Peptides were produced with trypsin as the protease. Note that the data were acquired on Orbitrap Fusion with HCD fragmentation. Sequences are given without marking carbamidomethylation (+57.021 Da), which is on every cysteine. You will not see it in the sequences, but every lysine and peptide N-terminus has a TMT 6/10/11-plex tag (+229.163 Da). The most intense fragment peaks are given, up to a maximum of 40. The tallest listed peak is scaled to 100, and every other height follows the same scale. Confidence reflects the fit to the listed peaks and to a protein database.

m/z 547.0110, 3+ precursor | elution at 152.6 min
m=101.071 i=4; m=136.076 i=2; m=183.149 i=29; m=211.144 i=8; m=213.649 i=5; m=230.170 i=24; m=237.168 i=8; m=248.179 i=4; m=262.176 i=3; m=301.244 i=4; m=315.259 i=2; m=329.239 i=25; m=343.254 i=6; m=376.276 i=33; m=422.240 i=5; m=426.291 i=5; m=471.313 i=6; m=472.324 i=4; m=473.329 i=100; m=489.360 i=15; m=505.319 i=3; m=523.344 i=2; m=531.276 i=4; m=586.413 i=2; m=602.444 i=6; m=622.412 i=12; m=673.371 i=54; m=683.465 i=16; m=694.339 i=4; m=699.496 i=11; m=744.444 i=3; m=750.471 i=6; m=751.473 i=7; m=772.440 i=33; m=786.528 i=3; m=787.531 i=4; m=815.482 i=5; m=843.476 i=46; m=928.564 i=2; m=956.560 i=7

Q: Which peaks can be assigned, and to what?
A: y2 (473.329) | b4 (673.371) | b6 (843.476) | b5 (772.440) | y1 (376.276) | int. IP-CO (183.149) | whole tag (230.170) | y4 (683.465) | int. IP (211.144) | y2^2+ (237.168) | b7 (956.560) | b2 (471.313) | b1 (343.254) | a6 (815.482) | Imm-Q (101.071) | a5 (744.444) | y3 (586.413) | a7 (928.564) | a1 (315.259)

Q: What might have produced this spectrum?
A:
1. LQSDVAIPIPK (confident, 99%)
Likely also present: VPPVQVSPLIK, charge 3, m/z 545.69; its peaks: b2 (426.291) | y2 (489.360) | b3 (523.344) | y3 (602.444) | b4 (622.412) | y4 (699.496) | b5 (750.471) | y5 (786.528)